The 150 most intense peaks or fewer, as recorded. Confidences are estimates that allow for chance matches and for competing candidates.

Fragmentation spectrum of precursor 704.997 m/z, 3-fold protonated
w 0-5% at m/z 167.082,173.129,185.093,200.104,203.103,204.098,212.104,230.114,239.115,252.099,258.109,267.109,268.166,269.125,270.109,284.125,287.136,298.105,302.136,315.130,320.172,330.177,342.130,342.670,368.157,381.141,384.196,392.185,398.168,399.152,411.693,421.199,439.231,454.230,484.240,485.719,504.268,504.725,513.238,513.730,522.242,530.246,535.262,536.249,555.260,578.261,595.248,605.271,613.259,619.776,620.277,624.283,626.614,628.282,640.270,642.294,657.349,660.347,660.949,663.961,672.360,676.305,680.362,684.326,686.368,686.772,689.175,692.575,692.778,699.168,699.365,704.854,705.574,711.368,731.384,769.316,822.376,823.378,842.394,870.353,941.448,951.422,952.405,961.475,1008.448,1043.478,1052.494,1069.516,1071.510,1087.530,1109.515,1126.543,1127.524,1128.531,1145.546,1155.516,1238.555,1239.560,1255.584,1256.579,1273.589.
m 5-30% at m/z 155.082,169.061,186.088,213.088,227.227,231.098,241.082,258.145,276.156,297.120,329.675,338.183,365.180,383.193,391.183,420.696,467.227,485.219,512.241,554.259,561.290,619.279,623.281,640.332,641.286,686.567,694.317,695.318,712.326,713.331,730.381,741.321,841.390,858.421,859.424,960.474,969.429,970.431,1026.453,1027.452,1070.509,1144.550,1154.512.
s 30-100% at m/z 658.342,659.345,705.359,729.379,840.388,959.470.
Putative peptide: VTHESSAQEGQTEAPGLDEK
How sure: confident
Calculated mass: 2111.9607 Da
Share of listed intensity explained: 79%
Bonds covered: 16 of 19
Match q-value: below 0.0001
Species: Danio rerio
Observed mass: 2111.969 Da
Order taken from the database: V1-H3, E19-K20
Fragment annotation: 658.342 (y6), 729.379 (y7), 959.470 (y9), 659.345 (y6 M+1), 840.388 (b8), 383.193 (internal-PGLD), 858.421 (y8), 694.317 (b7-H2O), 712.326 (b7), 960.474 (y9 M+1), 841.390 (b8 M+1), 969.429 (b9), 730.381 (y7 M+1), 186.088 (internal-GQ), 276.156 (y2), 391.183 (y3), 231.098 (internal-TE), 329.675 (y6^2), 1026.453 (b10), 467.227 (b4), 641.286 (b6), 554.259 (b5), 859.424 (y8 M+1), 338.183 (b3), 561.290 (y5), 1154.512 (b11), 258.145 (y2-H2O), 623.281 (b6-H2O), 485.219 (b9^2), 619.279 (b12-H2O^2), 640.332 (y6-H2O), 713.331 (b7 M+1), 970.431 (b9 M+1), 297.120 (internal-QEG-H2O), 1144.550 (y11), 420.696 (b8^2), 695.318 (b7-H2O M+1), 1070.509 (y10-NH3), 213.088 (internal-TE-H2O), 1027.452 (b10 M+1), 155.082 (internal-PG), 513.730 (b10^2), 267.109 (internal-HE), 315.130 (internal-QEG), 1127.524 (y11-NH3), 1145.546 (y11 M+1), 258.109 (internal-QE), 203.103 (internal-TE-CO), 384.196 (internal-PGLD M+1), 1155.516 (b11 M+1), 320.172 (b3-H2O), 504.268 (y4), 535.262 (y10-H2O^2), 660.347 (y6 M+2), 731.384 (y7 M+2), 330.177 (y6^2 M+1), 628.282 (b12^2), 239.115 (internal-TH), 1126.543 (y11-H2O), 711.368 (y7-H2O), 619.776 (b12-H2O^2 M+1), 230.114 (internal-QT), 268.166 (internal-PGL), 302.136 (internal-TEA), 555.260 (b5 M+1), 504.725 (b10-H2O^2), 269.125 (internal-SAQ-H2O), 1071.510 (y10-NH3 M+1), 952.405 (b9-NH3), 536.249 (b5-H2O), 1087.530 (y10), 439.231 (a4), 1008.448 (b10-H2O), 421.199 (b8^2 M+1), 1128.531 (y11-NH3 M+1), 200.104 (internal-AQ), 368.157 (internal-THE), 411.693 (b8-H2O^2), 822.376 (b8-H2O), 642.294 (b6 M+1), 1256.579 (y12-H2O M+1), 212.104 (internal-QT-H2O), 284.125 (internal-TEA-H2O), 392.185 (y3 M+1), 842.394 (b8 M+2), 1273.589 (y12), 961.475 (y9 M+2), 173.129 (a2), 620.277 (b12-H2O^2 M+2), 624.283 (b6-H2O M+1), 1255.584 (y12-H2O), 951.422 (b9-H2O), 485.719 (b9^2 M+1), 823.378 (b8-H2O M+1), 1069.516 (y10-H2O), 287.136 (internal-SAQ)

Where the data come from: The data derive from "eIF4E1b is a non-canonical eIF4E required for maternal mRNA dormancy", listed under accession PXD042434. The analysed material came from Danio rerio. The proteins had been digested by trypsin. Fragmentation technique: HCD.